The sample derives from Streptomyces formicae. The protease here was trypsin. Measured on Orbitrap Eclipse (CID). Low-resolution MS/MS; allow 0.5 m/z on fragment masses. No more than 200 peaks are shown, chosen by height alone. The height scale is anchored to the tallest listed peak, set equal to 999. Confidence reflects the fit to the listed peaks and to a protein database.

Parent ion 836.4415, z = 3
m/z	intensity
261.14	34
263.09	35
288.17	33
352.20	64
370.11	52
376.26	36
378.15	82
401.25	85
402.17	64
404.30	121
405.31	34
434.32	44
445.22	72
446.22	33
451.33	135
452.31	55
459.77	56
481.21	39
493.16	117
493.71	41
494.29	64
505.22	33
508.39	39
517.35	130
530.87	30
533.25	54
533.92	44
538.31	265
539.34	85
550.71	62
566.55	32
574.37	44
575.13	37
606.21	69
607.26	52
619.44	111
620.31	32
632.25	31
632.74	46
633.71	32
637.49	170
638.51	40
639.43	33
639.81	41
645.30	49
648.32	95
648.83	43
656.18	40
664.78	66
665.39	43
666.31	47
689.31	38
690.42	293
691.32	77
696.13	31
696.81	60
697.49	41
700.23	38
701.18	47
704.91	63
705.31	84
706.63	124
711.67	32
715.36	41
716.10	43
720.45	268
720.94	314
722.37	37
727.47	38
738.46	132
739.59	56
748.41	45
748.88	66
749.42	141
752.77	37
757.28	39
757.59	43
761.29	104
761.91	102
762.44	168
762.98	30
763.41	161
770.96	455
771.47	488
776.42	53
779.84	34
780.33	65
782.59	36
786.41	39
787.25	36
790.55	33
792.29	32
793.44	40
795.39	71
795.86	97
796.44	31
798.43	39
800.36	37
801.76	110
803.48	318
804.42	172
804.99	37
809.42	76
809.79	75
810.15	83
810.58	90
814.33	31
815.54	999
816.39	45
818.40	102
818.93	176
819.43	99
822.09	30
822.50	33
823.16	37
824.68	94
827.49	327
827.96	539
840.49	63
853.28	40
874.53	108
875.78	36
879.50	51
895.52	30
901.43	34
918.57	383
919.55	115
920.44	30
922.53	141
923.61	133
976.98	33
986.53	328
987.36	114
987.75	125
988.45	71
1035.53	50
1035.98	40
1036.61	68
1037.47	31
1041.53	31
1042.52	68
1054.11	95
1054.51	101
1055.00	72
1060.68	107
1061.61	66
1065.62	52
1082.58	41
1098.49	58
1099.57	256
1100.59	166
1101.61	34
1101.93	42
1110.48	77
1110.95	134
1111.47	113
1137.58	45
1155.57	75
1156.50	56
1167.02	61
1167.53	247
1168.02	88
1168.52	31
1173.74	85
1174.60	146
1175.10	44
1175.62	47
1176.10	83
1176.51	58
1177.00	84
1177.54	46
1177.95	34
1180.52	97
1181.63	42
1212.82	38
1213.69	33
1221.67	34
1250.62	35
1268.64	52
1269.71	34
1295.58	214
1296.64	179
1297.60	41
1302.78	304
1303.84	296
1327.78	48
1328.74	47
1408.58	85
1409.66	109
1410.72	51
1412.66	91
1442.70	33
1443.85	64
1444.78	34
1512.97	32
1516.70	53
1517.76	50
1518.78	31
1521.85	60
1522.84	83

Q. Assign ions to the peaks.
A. y2 at 288.17, y3 at 401.25, y4 at 538.31, y5 at 637.49, y6 at 738.46, y8 at 986.53, y9 at 1099.57, y11 at 1327.78, y12 at 1442.70, b1 at 434.32, b2 at 505.22, b4 at 690.42, b5 at 803.48, b6 at 918.57, b7 at 1065.62, b8 at 1180.52, b9 at 1295.58, b9²⁺ at 648.32, b10 at 1408.58, b10²⁺ at 705.31, b11 at 1521.85, b11²⁺ at 761.29, b16²⁺ at 1054.51, y6-H2O at 720.45, y5-H2O or b3 at 619.44, y4 M+1 at 539.34, y5 M+1 at 638.51, b4 M+1 at 691.32, y6 M+1 at 739.59, b5 M+1 at 804.42, b6 M+1 at 919.55, y8 M+1 at 987.36, y9 M+1 at 1100.59, b8 M+1 at 1181.63, b9 M+1 at 1296.64, y11 M+1 at 1328.74

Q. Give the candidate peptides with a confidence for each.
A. (+304.21)-EANALDFDDLIM(+15.99)TTVHLLR
Confidence: 99%
Competing matches: none